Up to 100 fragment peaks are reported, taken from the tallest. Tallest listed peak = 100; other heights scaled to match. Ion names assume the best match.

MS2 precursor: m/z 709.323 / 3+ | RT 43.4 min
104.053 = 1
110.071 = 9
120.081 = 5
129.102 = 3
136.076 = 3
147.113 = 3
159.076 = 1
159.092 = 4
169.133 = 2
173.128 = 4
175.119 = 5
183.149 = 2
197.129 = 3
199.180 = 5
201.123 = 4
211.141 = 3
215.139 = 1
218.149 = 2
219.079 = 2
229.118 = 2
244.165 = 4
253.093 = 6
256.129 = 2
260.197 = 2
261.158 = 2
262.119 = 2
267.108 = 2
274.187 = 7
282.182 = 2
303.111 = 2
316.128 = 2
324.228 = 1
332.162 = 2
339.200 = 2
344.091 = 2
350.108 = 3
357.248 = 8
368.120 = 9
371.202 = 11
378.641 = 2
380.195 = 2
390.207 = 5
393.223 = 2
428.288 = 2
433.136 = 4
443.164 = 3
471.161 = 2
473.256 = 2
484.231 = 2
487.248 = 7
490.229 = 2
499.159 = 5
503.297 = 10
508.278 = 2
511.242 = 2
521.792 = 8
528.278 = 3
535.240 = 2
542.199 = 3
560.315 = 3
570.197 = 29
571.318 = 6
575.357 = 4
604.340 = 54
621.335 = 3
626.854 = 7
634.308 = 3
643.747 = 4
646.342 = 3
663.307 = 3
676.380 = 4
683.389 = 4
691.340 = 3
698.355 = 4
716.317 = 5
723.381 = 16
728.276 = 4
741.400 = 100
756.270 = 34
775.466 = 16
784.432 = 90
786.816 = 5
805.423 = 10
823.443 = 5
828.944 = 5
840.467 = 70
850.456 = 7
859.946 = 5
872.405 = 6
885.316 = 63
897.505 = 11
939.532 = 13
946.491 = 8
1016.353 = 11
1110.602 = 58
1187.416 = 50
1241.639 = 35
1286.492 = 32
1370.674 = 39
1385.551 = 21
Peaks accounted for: 104.053 = immonium M | 110.071 = immonium H | 159.092 = immonium W | 175.119 = y1+ | 197.129 = int TL-H2O | 215.139 = int TL | 253.093 = b2+ | 303.111 = int MGN | 316.128 = int WE | 350.108 = b3-H2O+ | 368.120 = b3+ | 371.202 = y6++ | 378.641 = b6++ | 390.207 = y3+ | 433.136 = int DDMA | 443.164 = b7++ | 471.161 = a4+ | 499.159 = b4+ | 503.297 = y4+ | 542.199 = a5+ | 570.197 = b5+ | 604.340 = y5+ | 643.747 = b11++ | 723.381 = y6-H2O+ | 728.276 = a6+ | 741.400 = y6+ | 756.270 = b6+ | 823.443 = y7-NH3+ | 840.467 = y7+ | 885.316 = b7+ | 939.532 = y8+ | 1016.353 = b8+ | 1110.602 = y10+ | 1187.416 = b10+ | 1241.639 = y11+ | 1286.492 = b11+ | 1370.674 = y12+ | 1385.551 = b12+
Proposed sequence: HDDMAWEMGNVVHTLTNR
Confidence: 99%
Theoretical neutral mass: 2124.9469 Da; Backbone bonds with an ion: 14 of 17; Protein: 1,4-alpha-glucan branching enzyme (PPAR00522_LOCUS14959, A0A7S0YKA0)

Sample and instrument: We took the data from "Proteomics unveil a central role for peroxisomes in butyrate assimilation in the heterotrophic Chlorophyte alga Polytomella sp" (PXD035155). The sample under study is from Polytomella sp. SAG 198.80. Sample conditions: strain: SAG 198.80; material: cells; medium: HBP medium with butyrate (1 gC/L); time: exponential growth phase. Enzyme used for proteolysis: trypsin. Which instrument? Q Exactive HF.